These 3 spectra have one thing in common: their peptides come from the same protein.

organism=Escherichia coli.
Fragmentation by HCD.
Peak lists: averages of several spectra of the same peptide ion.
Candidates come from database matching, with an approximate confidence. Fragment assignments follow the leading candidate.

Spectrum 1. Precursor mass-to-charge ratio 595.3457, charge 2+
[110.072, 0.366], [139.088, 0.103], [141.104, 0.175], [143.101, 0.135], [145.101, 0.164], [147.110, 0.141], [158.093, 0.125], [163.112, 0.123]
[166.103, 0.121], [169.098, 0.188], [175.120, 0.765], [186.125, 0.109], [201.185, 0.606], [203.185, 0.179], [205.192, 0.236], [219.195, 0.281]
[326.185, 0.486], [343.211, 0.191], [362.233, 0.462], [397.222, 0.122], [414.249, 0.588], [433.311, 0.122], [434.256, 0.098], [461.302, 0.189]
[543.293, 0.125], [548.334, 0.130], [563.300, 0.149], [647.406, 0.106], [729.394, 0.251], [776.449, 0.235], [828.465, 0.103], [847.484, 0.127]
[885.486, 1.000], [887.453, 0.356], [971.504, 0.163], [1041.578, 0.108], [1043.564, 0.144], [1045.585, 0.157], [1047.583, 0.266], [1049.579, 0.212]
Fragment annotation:
ion	m/z
int(AP-CO)	141.104
y1-NH3+	158.093
int(AP)	169.098
y1+	175.120
y3-NH3+	326.185
y3+	343.211
b1+	362.233
y4-NH3+	397.222
y4+	414.249
a2+	433.311
b2+	461.302
y5+	543.293
b3+	548.334
b4+	647.406
y7+	729.394
b5+	776.449
y8+	828.465
b6+	847.484
Rank 1: (itraq8)-GVSVEAPAR
How sure: firm

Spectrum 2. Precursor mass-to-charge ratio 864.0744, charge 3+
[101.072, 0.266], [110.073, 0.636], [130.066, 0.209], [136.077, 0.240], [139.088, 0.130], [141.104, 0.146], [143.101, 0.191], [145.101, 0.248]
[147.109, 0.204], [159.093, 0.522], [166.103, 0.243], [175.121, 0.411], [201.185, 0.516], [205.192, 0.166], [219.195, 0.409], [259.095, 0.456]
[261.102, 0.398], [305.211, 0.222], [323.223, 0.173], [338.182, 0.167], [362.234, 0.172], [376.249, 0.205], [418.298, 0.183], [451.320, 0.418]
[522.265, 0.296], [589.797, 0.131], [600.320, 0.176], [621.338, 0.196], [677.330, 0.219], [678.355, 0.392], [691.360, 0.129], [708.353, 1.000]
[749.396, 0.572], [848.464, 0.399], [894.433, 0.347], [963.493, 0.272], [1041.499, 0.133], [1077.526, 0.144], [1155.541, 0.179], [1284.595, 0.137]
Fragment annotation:
ion	m/z
Q immonium	101.072
Y immonium	136.077
W immonium	159.093
y1+	175.121
tag ion	305.211
y2+	338.182
b1+	362.234
b2+	522.265
b3+	621.338
b4+	678.355
y5+	708.353
b5+	749.396
b6+	848.464
y6+	894.433
b7+	963.493
y7+	1041.499
b8+	1077.526
y8+	1155.541
y9+	1284.595
Rank 1: (itraq8)-GC(cam)VGAVDNTQENFWPSWYR
How sure: firm

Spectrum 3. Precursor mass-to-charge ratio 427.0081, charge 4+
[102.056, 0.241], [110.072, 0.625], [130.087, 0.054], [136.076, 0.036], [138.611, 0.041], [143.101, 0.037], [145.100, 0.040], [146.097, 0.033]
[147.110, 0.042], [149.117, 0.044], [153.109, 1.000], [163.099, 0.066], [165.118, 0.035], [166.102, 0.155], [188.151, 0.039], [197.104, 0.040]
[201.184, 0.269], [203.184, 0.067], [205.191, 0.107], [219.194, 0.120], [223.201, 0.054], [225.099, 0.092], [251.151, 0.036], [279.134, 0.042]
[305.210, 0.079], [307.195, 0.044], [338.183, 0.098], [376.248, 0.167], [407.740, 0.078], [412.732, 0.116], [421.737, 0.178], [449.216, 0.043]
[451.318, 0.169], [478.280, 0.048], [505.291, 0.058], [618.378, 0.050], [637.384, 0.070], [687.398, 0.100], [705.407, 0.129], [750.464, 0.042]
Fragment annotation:
ion	m/z
E immonium	102.056
H immonium	110.072
tag ion	305.210
int(LSH)	338.183
b1+	376.248
b5-H2O++	412.732
b5++	421.737
y1+	451.318
b6++	478.280
b2+	505.291
b3+	618.378
y3+	637.384
b4-H2O+	687.398
b4+	705.407
y4+	750.464
Rank 1: (itraq8)-AELSHLLGEK(itraq8)
How sure: firm

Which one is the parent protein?
Uncharacterized protein YcbJ (ycbJ, P0AB03).

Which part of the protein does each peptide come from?
AELSHLLGEK (6-15), GVSVEAPAR (97-105), GCVGAVDNTQENFWPSWYR (131-149).

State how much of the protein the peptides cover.
covered=38; length=297 residues; coverage=13%